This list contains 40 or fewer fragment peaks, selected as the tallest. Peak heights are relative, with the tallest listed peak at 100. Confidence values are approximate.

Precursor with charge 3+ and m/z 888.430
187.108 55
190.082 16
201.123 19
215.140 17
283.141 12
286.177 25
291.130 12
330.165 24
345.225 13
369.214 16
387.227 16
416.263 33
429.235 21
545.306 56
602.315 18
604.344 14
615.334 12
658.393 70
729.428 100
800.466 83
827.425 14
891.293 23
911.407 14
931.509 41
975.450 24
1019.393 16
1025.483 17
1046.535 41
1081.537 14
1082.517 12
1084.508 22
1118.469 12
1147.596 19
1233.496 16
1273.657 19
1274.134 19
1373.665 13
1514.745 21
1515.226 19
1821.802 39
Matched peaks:
345.225  y3 +AVR
416.263  y4 +A
545.306  y5 +E
658.393  y6 +L
729.428  y7 +A
800.466  y8 +A
931.509  y9 +M
1046.535  y10 +D
1821.802  y16
911.407  y16++
975.450  y17++ +K
187.108  b2 +SV
286.177  b3 +V
387.227  b4 +T
615.334  b6 +LD
369.214  b4-H2O
201.123  VT internal
215.140  TL internal
330.165  TLD internal
429.235  VTLD internal
Rank 1: SVVTLDVKPW(diox)DDETDMAALEAAVR
Certainty: more likely than not, 80%
Other possibilities: anything else [less likely, 20%]
Observed mass: 2662.268 Da

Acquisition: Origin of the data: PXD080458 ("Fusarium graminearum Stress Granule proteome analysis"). The sample was taken from Fusarium graminearum. The sample: extract: stress granule-enriched fraction. Proteolytic enzyme: trypsin. The instrument was Q Exactive.